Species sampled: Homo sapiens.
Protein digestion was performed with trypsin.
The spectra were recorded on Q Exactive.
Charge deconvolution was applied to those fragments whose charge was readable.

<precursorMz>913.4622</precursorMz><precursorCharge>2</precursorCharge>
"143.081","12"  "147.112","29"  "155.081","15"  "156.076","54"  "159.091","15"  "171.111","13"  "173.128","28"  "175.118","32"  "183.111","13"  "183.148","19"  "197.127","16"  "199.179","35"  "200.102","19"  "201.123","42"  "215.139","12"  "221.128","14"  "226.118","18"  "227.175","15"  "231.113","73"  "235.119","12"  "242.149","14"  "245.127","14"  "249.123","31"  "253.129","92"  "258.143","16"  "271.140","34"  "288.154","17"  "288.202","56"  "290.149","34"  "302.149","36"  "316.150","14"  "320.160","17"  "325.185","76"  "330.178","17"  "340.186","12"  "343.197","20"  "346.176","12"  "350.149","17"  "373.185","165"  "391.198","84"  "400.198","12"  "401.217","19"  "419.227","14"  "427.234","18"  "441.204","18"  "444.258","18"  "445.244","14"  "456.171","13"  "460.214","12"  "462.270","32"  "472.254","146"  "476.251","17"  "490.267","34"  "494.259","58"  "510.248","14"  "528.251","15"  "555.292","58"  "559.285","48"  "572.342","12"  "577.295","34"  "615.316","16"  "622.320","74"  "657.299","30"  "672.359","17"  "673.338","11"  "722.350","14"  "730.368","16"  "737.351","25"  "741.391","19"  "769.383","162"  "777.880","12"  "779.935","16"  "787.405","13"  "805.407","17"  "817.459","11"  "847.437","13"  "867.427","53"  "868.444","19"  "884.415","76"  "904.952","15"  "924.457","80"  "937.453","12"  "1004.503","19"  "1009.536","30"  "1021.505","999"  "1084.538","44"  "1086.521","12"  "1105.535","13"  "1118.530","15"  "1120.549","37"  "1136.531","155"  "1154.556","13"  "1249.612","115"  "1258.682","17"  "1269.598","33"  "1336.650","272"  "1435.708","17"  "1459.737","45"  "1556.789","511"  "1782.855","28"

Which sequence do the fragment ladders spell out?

The precursor sits at m/z 913.4622 with charge 2+, so the neutral mass is 1824.910 Da.

y ladder, read from the C-terminal end, beginning with water plus a proton (19.018):
y1 156.076: +137.058 = H
y2 253.129: +97.053 = P
y3 400.198: +147.069 = F
y4 528.251: +128.053 = Q
y5 657.299: +129.048 = E
y7 867.427: +210.128 = possibly L/I + P (order not shown)
y8 924.457: +57.030 = G
y9 1021.505: +97.048 = P
y10 1136.531: +115.026 = D
y11 1249.612: +113.081 = L/I
y12 1336.650: +87.038 = S
y13 1435.708: +99.058 = V
Gap between the last y ion and the whole peptide (MH+): 390.21 = an open gap

We read the b series from the N-terminus, starting from a proton (1.007):
b2 143.081: +142.074 = tentatively A + A
b3 290.149: +147.068 = F
b4 391.198: +101.049 = T
b5 490.267: +99.069 = V
b6 577.295: +87.028 = S
b8 805.407: +228.112 = possibly D + L/I, or E + V, or M + P (order not shown)

From these steps alone: <142.074>FTVSLDPG<210.128>EQFPH. L is written for L/I.

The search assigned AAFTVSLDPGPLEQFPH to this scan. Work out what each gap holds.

AA accounts for the 142.074 gap (calc. 142.074).
PL accounts for the 210.128 gap (calc. 210.137).
The whole peptide comes to 1824.905 Da, against 1824.910 measured.

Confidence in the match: 99%
Peak labels: {"156.076": "y1", "253.129": "y2", "400.198": "y3", "528.251": "y4", "657.299": "y5", "867.427": "y7", "924.457": "y8", "1021.505": "y9", "1136.531": "y10", "1249.612": "y11", "1336.650": "y12", "1435.708": "y13", "143.081": "b2", "290.149": "b3", "391.198": "b4", "490.267": "b5", "577.295": "b6", "805.407": "b8", "235.119": "y2-H2O", "510.248": "y4-H2O", "1118.530": "y10-H2O", "373.185": "b4-H2O", "472.254": "b5-H2O", "559.285": "b6-H2O", "672.359": "b7-H2O", "787.405": "b8-H2O", "462.270": "a5", "904.952": "precursor-NH3 2+", "155.081": "PG internal", "173.128": "TV-CO internal", "183.111": "TV-H2O internal", "201.123": "TV internal", "221.128": "FT-CO internal", "231.113": "FT-H2O internal", "245.127": "FP internal", "249.123": "FT internal", "288.154": "TVS internal", "302.149": "AFT-H2O internal", "316.150": "SLD internal", "320.160": "AFT internal", "340.186": "PLE internal", "419.227": "AFTV internal", "494.259": "PGPLE internal", "615.316": "PLEQF internal", "622.320": "PGPLEQ internal"}